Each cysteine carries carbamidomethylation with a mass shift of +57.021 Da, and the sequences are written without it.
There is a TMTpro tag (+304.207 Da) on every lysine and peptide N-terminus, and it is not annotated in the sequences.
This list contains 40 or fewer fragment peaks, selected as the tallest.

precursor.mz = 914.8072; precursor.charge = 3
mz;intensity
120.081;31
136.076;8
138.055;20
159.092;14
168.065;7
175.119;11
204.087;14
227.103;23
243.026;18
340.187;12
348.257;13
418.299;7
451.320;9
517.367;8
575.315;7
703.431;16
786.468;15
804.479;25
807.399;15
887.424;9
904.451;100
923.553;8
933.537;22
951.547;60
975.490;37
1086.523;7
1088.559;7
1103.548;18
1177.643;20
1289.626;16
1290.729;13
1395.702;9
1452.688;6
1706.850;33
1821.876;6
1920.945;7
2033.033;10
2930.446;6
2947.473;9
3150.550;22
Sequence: LVADTFPELYWQAPPSYLGDR (confidence 99%)
Modifications: only the fixed ones | Monoisotopic mass: 2741.4026 Da | Precursor mass error: -1.0 ppm | Matched intensity: 72% | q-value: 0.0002 | Observed mass: 2741.400 Da | Residues whose order the peaks leave open: A3-D4, P7-E8, P15-D20
Annotation: imm F = 120.081; imm Y = 136.076; imm W = 159.092; y1+ = 175.119; internal PE = 227.103; internal PEL = 340.187; b1+ = 418.299; b2+ = 517.367; b4+ = 703.431; b5-H2O+ = 786.468; b5+ = 804.479; y7+ = 807.399; y8-NH3+ = 887.424; y8+ = 904.451; a6+ = 923.553; b6-H2O+ = 933.537; b6+ = 951.547; y9+ = 975.490; y10-NH3+ = 1086.523; y10+ = 1103.548; b8+ = 1177.643; y11+ = 1289.626; b9+ = 1290.729; y12+ = 1452.688

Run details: The sample originates from Rattus norvegicus. Sample details: material: hippocampus; time: aged (70 weeks old at start); tmt mix: ethanol gavage and water gavage rats; fraction: 6. The proteins had been digested by trypsin. Source instrument: Q Exactive HF.